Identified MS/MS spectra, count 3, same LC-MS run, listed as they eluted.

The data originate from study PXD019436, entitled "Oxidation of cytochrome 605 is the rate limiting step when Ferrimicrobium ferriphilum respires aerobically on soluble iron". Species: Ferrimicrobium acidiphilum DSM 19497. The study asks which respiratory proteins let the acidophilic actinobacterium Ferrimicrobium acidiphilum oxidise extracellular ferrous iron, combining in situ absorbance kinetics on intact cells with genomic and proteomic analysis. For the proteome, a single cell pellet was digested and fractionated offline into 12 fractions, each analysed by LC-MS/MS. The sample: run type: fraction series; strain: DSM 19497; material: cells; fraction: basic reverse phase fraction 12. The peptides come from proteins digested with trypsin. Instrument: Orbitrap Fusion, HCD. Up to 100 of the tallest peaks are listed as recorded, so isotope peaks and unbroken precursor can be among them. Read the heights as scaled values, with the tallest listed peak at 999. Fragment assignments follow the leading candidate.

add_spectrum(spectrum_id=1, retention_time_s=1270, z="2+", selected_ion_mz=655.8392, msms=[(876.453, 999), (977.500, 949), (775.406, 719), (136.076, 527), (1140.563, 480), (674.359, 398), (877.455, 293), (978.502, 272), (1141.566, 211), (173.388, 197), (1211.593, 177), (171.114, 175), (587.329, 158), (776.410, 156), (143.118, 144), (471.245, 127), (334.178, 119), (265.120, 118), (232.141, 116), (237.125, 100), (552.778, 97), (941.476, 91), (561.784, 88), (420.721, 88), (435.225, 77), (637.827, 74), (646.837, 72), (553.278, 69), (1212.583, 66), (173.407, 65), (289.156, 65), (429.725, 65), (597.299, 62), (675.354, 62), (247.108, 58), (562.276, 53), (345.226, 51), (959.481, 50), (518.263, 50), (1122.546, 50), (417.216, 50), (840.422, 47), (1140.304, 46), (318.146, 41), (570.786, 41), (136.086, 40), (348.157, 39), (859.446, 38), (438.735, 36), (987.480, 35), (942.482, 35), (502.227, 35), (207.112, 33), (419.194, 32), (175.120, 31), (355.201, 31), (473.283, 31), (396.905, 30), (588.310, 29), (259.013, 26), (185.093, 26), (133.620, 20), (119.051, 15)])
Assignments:
175.12	y1 +R
232.14	y2 +G
345.23	y3 +L
473.28	y4 +Q
587.33	y5 +N
674.36	y6 +S
775.41	y7 +T
876.45	y8 +T
438.74	y8^2+
977.50	y9 +T
1140.56	y10 +Y
570.79	y10^2+
1211.59	y11 +A
171.11	b2 +VA
334.18	b3 +Y
435.23	b4 +T
429.73	y8-H2O^2+
959.48	y9-H2O
1122.55	y10-H2O
561.78	y10-H2O^2+
562.28	y10-NH3^2+
597.30	y11-H2O^2+
417.22	b4-H2O
518.26	b5-H2O
143.12	a2
646.84	precursor-H2O^2+
237.13	int. YT-CO
247.11	int. YT-H2O
265.12	int. YT
136.08	Y immonium
776.41	y7 M+1
877.46	y8 M+1
978.50	y9 M+1
1141.57	y10 M+1
Best match: VAYTTTSNQLGR, confident, 99%
Mods: none; Calculated monoisotopic mass: 1309.6626 Da; Bond coverage: 11 of 11; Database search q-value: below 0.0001; From protein: cytochrome-c oxidase (ctaC2, A0A0D8FR91); Order taken from the database: none

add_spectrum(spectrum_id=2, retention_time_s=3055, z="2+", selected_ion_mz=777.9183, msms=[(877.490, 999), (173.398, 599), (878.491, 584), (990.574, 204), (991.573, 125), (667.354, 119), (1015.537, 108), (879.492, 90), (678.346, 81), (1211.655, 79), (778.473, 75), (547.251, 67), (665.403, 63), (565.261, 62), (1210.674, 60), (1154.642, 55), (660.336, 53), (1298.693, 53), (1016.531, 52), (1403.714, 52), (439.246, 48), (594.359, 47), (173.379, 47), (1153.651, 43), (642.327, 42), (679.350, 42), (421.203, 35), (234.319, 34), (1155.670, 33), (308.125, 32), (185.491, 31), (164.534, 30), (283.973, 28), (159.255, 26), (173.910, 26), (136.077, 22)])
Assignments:
667.35	y8
877.49	y10 +PL
439.25	y10^2+
990.57	y11 +L
1153.65	y12 +Y
1210.67	y13 +G
565.26	b6
678.35	b7 +L
547.25	b6-H2O
660.34	b7-H2O
308.13	int. SGY
136.08	Y immonium
679.35	b7 M+1
878.49	y10 M+1
879.49	y10 M+2
991.57	y11 M+1
Best match: GVTSGYLPLGGVAVAGH, probable, 90%
Mods: none; Calculated monoisotopic mass: 1553.8202 Da; Bond coverage: 5 of 16; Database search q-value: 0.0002; From protein: L-lysine--8-amino-7-oxononanoate transaminase (bioK2, A0A0D8FS89); Order taken from the database: G1-S4, P8-L9, G10-H17

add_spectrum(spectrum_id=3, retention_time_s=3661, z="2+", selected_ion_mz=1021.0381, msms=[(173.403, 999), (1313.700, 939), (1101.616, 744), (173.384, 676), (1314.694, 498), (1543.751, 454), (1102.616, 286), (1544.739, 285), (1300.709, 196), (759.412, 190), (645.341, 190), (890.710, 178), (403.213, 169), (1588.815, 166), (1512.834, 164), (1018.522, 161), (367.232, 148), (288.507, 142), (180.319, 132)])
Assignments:
403.21	y3 +PMR
645.34	y5 +LE
1101.62	y9
1313.70	y11 +PD
1543.75	y13 +DD
367.23	b4-H2O
1102.62	y9 M+1
1314.69	y11 M+1
Best match: LLSAIDDPDPVLFLEPMR, probable, 90%
Mods: none; Calculated monoisotopic mass: 2040.0602 Da; Bond coverage: 5 of 17; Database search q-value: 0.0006; From protein: Pyruvate dehydrogenase E1 component subunit beta (pdhB, A0A0D8FUC0); Order taken from the database: L1-I5, P8-D9, P10-F13, L14-E15, P16-R18